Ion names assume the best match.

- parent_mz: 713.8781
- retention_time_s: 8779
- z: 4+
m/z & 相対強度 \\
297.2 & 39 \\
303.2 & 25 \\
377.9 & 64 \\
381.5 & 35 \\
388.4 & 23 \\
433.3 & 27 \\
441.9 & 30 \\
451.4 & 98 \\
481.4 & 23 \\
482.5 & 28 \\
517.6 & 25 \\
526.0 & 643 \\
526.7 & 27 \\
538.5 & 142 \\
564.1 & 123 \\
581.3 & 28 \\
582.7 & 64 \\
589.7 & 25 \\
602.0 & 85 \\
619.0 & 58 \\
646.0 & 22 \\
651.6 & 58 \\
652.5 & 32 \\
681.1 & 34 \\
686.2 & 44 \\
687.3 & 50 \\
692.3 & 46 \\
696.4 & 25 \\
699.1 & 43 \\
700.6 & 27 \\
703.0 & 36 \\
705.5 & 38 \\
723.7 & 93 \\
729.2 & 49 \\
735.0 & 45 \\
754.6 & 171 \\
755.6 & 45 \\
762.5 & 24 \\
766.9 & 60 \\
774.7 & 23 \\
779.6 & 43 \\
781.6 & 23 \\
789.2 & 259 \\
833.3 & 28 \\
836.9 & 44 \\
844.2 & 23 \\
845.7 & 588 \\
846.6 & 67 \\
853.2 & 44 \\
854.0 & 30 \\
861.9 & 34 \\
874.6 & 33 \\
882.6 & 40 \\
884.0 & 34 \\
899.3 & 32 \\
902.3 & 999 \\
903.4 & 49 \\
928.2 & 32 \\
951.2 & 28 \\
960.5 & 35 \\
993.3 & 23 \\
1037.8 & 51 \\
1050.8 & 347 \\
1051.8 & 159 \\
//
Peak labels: 303.2 = y2, 754.6 = y6, 882.6 = y7, 1050.8 = y9, 526.0 = y9++, 723.7 = b10++, 789.2 = b11++, 845.7 = b12++, 902.3 = b13++, 755.6 = y6 isotope, 1051.8 = y9 isotope
Proposed peptides:
- (tmtpro)-IEAAHC(cam)LAC(cam)DMLIPAQPQLLQR [probable]
Mods: a TMTpro tag on the N-terminus, carbamidomethylation on C6 and carbamidomethylation on C9 | Chemical formula: C117[13C]7H207N33[15N]2O35S3 | Calculated mass: 2851.4832 Da | Share of listed intensity explained: 60%

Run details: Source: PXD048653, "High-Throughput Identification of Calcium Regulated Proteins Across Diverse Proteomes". The sample is from Homo sapiens. Sample conditions: strain: HEK293T; material: cell lysate, soluble fraction after heating; treatment: thermal gradient 42-62 °C (PISA). The digestion used trypsin. The instrument was Orbitrap Eclipse, and the fragmentation method was CID. Expect fragment mass errors of up to 0.5 m/z.